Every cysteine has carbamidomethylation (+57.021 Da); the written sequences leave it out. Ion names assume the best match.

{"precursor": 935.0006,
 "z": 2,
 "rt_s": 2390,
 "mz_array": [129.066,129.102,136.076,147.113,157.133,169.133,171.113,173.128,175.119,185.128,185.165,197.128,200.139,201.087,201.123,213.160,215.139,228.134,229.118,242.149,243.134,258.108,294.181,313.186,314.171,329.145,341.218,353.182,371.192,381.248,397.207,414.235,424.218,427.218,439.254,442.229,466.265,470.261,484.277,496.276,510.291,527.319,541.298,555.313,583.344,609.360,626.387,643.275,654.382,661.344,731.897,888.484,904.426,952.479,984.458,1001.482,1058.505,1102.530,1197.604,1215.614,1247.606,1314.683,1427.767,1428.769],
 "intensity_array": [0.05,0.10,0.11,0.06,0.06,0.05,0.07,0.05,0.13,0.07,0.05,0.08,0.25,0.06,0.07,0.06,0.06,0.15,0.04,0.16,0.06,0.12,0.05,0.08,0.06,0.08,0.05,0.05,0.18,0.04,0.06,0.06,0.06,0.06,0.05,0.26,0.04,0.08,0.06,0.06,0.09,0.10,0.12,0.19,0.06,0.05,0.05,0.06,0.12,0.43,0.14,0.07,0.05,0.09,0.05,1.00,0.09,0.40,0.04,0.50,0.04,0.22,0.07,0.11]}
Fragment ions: y1 +R (175.119); y7 (661.344); y10 +GAD (904.426); y11 +P (1001.482); y12 +T (1102.530); y13 +L (1215.614); y14 +V (1314.683); y15 +L (1427.767); b2 +AL (185.128); b3 +G (242.149); b4 +A (313.186); b5 +E (442.229); b6 +L (555.313); b7 +V (654.382); y11-NH3 (984.458); y13-H2O (1197.604); b5-H2O (424.218); a2 (157.133); a5 (414.235); a6 (527.319); a7 (626.387); internal GA (129.066); internal LG (171.113); internal LV-CO (185.165); internal LT-H2O (197.128); internal AE (201.087); internal LV (213.160); internal LT (215.139); internal EL (243.134); internal GAE (258.108); internal AEL (314.171); internal LGAE (371.192); y15 isotope (1428.769)
Assignment: ALGAELVLTPGADGMGGAIR
ID confidence: confident
Alternative assignments: n/a
Mods: none
Chemical formula: C80H137N23O26S
Theoretical neutral mass: 1867.9826 Da
Intensity explained: 68%
Cleavages seen: 11 of 19
Taxon: Acetivibrio thermocellus
Residues whose order the peaks leave open: A1-L2, G11-D13, G14-I19

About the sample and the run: Sample details: organism: SEM1b microbial consortium (Ruminiclostridium thermocellum, Coprothermobacter proteolyticus, Methanothermobacter thermautotrophicus and others); material: cells from culture; medium: spruce cellulose medium; time: 13 h. The peptides result from digestion with trypsin. Mass spectrometer Q Exactive, fragmentation HCD.